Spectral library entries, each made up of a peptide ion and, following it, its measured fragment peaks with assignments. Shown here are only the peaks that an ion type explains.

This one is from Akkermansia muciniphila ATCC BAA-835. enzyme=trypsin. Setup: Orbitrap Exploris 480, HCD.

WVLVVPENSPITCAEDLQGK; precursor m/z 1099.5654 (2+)
129.102  11 y1-H2O,
159.092  13 imm W,
185.165  6 internal VL-CO,
204.135  4 y2,
213.160  19 internal VL,
227.102  6 internal PE,
258.160  26 a2,
286.155  69 b2,
312.229  21 internal VLV,
341.145  4 internal PEN,
399.239  88 b3,
411.297  13 internal VLVV,
428.179  7 internal PENS,
445.273  6 y4,
470.313  32 a4,
498.307  92 b4,
560.301  4 y5,
569.381  12 a5,
597.376  21 b5,
638.312  4 internal PENSPI,
689.336  4 y6,
760.378  8 y7,
792.384  4 y15-H2O^2+,
792.872  4 y15-NH3^2+,
801.379  30 y15^2+,
850.920  10 y16^2+,
863.390  7 y8,
964.442  13 y9,
1091.044  4 parent-NH3^2+,
1174.576  25 y11,
1261.614  11 y12,
1375.641  8 y13,
1583.734  4 y15-H2O,
1601.750  100 y15,
1700.832  14 y16
How sure: 99%

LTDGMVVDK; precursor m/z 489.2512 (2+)
104.052  5 imm M,
129.102  15 y1-H2O,
130.085  3 y1-NH3,
147.113  11 y1,
187.144  57 a2,
197.129  6 b2-H2O,
215.139  27 b2,
217.081  3 internal TD,
244.128  4 y2-H2O,
262.140  23 y2,
274.102  3 internal TDG,
304.096  21 internal DGM,
361.208  34 y3,
403.165  19 internal DGMV,
405.146  6 internal TDGM,
460.278  16 y4,
591.320  6 y5,
648.339  40 y6,
763.364  100 y7,
846.406  9 y8-H2O,
864.414  78 y8
How sure: 99%